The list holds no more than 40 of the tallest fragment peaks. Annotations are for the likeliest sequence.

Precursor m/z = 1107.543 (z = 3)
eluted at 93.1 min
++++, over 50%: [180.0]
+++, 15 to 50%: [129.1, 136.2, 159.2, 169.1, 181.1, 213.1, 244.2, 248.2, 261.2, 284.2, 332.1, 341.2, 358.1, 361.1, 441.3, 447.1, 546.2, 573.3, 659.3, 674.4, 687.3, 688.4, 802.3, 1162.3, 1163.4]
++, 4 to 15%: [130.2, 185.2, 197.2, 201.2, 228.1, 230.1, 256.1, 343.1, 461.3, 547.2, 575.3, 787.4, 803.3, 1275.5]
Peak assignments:
y2 248.2
y3 361.1
y5 573.3
y6 687.3
y7 802.3
y12 1275.5
b2 261.2
b3 332.1
b4 461.3
b5 575.3
y1-H2O 129.1
y3-H2O 343.1
imm(Y) 136.2
y6 isotope 688.4
y7 isotope 803.3
Interpretation: LM[Oxidation]AENGNWLVEVKPWYVIGSTDDNPDITK (prob. 90%)
Mods: oxidation on M2
Formula: C149H226N36O48S
Monoisotopic mass: 3319.6071 Da
Share of listed intensity explained: 39%
Backbone bonds with an ion: 10 of 28
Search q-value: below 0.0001
Neutral mass: 3319.607 Da
Stretches of unproven order: L1-M2, G6-V17, I18-D22, P25-D26, T28-K29

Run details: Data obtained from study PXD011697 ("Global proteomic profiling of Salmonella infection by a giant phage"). The sample was sourced from Salmonella phage SPN3US. The sample: material: cells; medium: M9CA medium with glucose. The protease used was trypsin. Acquired on Orbitrap Fusion Lumos. Fragment masses are of low resolution, good to about 0.5 m/z.